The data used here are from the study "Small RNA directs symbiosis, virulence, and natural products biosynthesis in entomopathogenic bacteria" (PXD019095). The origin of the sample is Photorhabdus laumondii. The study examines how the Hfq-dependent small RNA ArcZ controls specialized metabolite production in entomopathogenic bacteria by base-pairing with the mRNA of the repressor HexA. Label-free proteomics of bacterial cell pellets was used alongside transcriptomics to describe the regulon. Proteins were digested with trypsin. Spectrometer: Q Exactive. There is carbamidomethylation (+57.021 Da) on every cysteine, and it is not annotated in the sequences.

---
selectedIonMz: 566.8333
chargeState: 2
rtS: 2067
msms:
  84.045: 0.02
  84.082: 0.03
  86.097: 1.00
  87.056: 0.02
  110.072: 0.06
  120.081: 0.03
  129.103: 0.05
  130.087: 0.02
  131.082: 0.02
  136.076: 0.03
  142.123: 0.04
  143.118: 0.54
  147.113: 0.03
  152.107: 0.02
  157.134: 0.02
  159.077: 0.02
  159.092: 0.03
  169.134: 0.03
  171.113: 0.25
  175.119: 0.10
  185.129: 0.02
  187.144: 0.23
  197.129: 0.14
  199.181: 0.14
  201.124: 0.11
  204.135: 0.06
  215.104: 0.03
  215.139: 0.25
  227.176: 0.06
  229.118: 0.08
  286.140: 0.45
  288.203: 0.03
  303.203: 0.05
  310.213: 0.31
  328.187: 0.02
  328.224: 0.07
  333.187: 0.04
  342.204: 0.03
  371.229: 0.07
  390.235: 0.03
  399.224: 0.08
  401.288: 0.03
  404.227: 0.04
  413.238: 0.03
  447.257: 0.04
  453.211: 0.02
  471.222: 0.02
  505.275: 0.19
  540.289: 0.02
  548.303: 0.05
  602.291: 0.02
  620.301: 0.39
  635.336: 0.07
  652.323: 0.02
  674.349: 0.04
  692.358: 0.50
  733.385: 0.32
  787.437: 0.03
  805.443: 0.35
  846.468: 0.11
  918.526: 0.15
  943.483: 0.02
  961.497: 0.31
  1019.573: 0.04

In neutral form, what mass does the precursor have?
The expression (m/z − 1.00728) × 2 evaluates to 1131.652 Da.

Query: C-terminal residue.
Lysine, written K.

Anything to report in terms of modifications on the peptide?
No modification to report.

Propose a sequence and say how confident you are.
LTILGSTGSVGK 0.99

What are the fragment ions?
m/z 147.113: y1
m/z 204.135: y2
m/z 303.203: y3
m/z 390.235: y4
m/z 447.257: y5
m/z 548.303: y6
m/z 635.336: y7
m/z 692.358: y8
m/z 805.443: y9
m/z 918.526: y10
m/z 1019.573: y11
m/z 215.139: b2
m/z 328.224: b3
m/z 129.103: y1-H2O
m/z 130.087: y1-NH3
m/z 674.349: y8-H2O
m/z 787.437: y9-H2O
m/z 197.129: b2-H2O
m/z 310.213: b3-H2O
m/z 187.144: a2
m/z 131.082: int. TG-CO
m/z 159.077: int. TG
m/z 199.181: int. IL-CO
m/z 227.176: int. IL
m/z 371.229: int. ILGS
m/z 84.082: imm(K-NH3)
m/z 86.097: imm(L/I)
Likely also present: AVDLLDTASAR [z=2] - b2 171.113, y1 175.119, b3 286.140, y3 333.187, b4 399.224, y4 404.227, y5 505.275, y6 620.301, y7 733.385, y8 846.468, y9 961.497